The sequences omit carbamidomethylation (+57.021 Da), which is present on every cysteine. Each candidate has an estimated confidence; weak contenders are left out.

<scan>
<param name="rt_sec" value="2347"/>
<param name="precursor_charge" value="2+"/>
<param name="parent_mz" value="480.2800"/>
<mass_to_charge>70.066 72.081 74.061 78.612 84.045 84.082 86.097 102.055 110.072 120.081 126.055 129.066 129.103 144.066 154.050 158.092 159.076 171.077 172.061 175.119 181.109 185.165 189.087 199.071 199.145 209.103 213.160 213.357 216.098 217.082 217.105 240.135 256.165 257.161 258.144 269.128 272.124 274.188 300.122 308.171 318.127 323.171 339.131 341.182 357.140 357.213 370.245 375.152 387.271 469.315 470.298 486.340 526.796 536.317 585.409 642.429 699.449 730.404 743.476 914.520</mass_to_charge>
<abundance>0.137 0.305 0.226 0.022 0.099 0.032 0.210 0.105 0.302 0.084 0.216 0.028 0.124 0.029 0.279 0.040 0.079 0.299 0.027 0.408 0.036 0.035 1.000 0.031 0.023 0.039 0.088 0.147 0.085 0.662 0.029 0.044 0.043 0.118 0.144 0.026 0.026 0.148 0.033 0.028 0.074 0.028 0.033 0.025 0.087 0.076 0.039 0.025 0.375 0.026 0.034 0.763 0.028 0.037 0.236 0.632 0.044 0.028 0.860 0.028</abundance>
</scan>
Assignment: SETGVVIVR, 0.99
Modifications: none
Formula: C41H74N12O14
Precursor error: +0.7 ppm
Matched intensity: 76%
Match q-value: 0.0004
Protein's organism: Dreissena polymorpha
Precursor neutral mass: 958.545 Da
Assigned peaks:
| m/z | ion |
|---|---|
| 189.087 | a2 |
| 743.476 | y7 |
| 486.340 | y4 |
| 217.082 | b2 |
| 642.429 | y6 |
| 175.119 | y1 |
| 387.271 | y3 |
| 72.081 | imm. V |
| 585.409 | y5 |
| 74.061 | imm. T |
| 86.097 | imm. L/I |
| 274.188 | y2 |
| 258.144 | internal-TGV |
| 257.161 | y2-NH3 |
| 102.055 | imm. E |
| 84.045 | imm. E-H2O |
| 213.160 | internal-VI |
| 357.140 | b4-H2O |
| 159.076 | internal-TG |
| 357.213 | internal-TGVV |
| 318.127 | b3 |
| 240.135 | internal-TGV-H2O |
| 256.165 | internal-GVV |
| 158.092 | y1-NH3 |
| 370.245 | y3-NH3 |
| 185.165 | internal-VI-CO |
| 300.122 | b3-H2O |
| 199.071 | b2-H2O |
| 469.315 | y4-NH3 |
| 375.152 | b4 |
| 199.145 | internal-VV |

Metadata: Sample: Dreissena polymorpha. The proteins were cleaved with trypsin. The mass spectrometer was Q Exactive HF.